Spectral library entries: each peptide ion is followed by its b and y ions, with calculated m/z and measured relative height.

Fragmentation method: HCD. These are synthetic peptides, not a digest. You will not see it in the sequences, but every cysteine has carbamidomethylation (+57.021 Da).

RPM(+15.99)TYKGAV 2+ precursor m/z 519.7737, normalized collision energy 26
118.09/11% [y1]
189.12/9% [y2]
246.14/11% [y3]
254.16/3% [b2]
374.24/8% [y4]
397.20/5% [b6++]
425.72/29% [b7++]
461.23/100% [b8++]
502.24/9% [b4]
665.31/45% [b5]
793.40/42% [b6]
850.42/11% [b7]
882.44/3% [y8]

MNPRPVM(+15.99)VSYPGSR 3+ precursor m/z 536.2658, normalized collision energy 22
208.62/4% [y4++]
246.09/21% [b2]
416.23/15% [y4]
421.70/4% [b7++]
471.24/3% [b8++]
506.25/3% [y9++]
514.75/4% [b9++]
579.29/6% [y5]
666.32/5% [y6]
681.35/100% [y12++]
738.37/15% [y13++]
765.39/4% [y7]
842.40/1% [b7]

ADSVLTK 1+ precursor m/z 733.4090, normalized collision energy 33
147.11/33% [y1]
187.07/15% [b2]
248.16/100% [y2]
274.10/90% [b3]
361.24/96% [y3]
373.17/71% [b4]
460.31/13% [y4]
486.26/20% [b5]
547.34/55% [y5]
587.30/13% [b6]
662.37/4% [y6]